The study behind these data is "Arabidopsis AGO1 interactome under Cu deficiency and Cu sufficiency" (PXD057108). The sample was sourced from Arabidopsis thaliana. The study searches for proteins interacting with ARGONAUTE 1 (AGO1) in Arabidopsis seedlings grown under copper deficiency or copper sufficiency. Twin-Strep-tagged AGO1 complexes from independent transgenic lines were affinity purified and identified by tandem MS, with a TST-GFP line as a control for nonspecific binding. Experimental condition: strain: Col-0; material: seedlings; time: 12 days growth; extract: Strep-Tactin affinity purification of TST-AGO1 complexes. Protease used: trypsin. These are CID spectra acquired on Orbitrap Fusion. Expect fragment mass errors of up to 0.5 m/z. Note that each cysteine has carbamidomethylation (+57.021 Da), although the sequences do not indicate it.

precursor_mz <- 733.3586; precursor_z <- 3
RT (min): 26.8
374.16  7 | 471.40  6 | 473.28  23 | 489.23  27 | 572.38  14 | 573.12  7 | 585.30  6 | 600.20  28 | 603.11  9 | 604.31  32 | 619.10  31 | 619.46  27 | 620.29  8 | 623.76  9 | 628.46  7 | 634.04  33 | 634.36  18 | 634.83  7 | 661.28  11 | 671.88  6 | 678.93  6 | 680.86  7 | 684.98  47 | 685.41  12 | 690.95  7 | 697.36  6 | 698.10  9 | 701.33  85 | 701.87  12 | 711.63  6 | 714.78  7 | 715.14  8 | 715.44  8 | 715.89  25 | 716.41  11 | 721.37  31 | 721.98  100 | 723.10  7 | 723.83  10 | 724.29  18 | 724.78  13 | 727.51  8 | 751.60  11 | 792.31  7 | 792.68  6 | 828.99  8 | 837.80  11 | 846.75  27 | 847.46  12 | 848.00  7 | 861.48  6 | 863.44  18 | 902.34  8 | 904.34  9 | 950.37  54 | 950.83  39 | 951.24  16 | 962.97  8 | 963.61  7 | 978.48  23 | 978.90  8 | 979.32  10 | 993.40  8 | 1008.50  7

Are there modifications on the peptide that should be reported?
Negative.

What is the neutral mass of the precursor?
2197.054 Da [(m/z − 1.00728) × 3].

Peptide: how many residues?
Length: 20 residues.

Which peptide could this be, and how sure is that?
- QGLPEQNGKTHFEAGDDRAK (prob. 0.99)

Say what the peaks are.
374.16 → y3
489.23 → y4
604.31 → y5
661.28 → y6
861.48 → y8
1008.50 → y9
623.76 → y11^2
716.41 → y13^2
837.80 → y15^2
902.34 → y16^2
950.37 → y17^2
634.04 → y17^3